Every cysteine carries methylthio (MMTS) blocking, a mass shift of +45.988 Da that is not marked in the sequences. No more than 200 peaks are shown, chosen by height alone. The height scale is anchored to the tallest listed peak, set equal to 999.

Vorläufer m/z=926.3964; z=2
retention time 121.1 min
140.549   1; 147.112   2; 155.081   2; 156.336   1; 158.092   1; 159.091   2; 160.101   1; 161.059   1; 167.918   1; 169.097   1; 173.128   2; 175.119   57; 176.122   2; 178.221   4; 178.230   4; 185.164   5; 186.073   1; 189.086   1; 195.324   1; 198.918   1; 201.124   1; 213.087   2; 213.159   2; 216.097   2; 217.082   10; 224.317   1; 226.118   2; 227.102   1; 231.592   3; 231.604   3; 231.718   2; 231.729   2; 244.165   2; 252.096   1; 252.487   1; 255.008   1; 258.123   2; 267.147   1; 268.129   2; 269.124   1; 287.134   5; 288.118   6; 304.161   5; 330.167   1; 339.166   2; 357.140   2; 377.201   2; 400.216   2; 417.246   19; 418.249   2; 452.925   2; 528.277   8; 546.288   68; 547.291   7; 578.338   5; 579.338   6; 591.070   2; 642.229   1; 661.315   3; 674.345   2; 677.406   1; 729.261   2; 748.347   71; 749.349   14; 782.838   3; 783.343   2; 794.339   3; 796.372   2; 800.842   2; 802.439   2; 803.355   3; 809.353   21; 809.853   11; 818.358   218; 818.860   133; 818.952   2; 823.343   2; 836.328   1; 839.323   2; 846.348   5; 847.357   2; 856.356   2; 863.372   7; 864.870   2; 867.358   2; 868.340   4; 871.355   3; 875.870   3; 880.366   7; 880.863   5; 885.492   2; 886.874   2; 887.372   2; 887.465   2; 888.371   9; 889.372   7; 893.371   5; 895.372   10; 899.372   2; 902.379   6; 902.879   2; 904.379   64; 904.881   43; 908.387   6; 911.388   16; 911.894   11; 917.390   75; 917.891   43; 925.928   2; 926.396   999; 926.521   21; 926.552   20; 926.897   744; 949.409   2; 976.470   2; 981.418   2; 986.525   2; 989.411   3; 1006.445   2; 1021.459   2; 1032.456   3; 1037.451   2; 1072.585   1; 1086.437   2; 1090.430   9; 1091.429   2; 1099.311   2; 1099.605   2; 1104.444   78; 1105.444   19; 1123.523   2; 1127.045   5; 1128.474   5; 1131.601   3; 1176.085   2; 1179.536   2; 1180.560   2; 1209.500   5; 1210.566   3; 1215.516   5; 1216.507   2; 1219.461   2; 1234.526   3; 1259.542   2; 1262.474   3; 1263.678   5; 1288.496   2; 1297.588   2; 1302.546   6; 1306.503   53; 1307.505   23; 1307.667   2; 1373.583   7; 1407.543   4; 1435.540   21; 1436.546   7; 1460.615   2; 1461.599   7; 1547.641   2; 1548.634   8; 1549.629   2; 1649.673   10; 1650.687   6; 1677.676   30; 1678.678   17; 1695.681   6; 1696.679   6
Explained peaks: none made
Match: none found
Precursor neutral mass: 1850.778 Da

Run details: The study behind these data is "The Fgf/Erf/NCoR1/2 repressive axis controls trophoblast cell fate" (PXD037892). This one is from Mus musculus. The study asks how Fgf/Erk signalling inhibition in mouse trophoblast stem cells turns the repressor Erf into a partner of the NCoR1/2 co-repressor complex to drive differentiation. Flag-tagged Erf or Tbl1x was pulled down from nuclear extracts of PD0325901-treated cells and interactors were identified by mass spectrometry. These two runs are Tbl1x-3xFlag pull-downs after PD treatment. Proteins were digested with trypsin. The data were collected using HCD fragmentation.